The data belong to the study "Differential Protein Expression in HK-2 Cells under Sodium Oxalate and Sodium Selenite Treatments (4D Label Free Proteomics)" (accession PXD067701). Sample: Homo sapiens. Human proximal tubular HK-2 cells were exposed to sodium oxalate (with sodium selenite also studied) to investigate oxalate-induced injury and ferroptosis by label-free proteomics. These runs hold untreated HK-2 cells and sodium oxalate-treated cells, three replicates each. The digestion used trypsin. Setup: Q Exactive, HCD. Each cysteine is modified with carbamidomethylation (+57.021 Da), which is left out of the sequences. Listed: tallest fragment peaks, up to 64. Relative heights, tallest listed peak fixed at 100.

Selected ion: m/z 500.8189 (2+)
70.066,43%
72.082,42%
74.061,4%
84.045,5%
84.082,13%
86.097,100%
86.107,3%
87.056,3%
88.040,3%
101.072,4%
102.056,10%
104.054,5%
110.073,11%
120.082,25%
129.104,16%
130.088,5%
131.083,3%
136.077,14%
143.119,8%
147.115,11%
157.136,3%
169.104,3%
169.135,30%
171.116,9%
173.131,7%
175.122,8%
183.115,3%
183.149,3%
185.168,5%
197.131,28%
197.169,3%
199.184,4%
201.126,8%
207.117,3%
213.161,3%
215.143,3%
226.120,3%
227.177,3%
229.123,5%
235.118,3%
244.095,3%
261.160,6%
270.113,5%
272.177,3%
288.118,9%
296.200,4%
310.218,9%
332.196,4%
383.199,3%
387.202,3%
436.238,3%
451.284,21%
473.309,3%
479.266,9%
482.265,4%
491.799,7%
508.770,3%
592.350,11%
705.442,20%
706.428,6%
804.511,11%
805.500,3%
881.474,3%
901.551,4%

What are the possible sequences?
1) VPVLIFANK: confident

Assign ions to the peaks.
{"P immonium": 70.066, "V immonium": 72.082, "K-17 immonium": 84.082, "L/I immonium": 86.097, "N immonium": 87.056, "F immonium": 120.082, "y1-18": 129.104, "y1-17": 130.088, "y1": 147.115, "a2": 169.135, "int VL-28": 185.168, "b2": 197.131, "int LI-28": 199.184, "int VL": 213.161, "int LI": 227.177, "y2": 261.160, "b3": 296.200, "int PVL": 310.218, "y3": 332.196, "y8(2+)": 451.284, "y4": 479.266, "y5": 592.350, "y6": 705.442, "y7": 804.511, "y8": 901.551}

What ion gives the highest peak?
The signal at m/z 86.097 is annotated L/I immonium: the immonium ion of leucine or isoleucine.

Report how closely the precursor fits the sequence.
Theory gives m/z 500.8131; the error is then +11.5 ppm.

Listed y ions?
y1, y2, y3, y4, y5, y6, y7 and y8.

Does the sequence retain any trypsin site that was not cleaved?
There are none.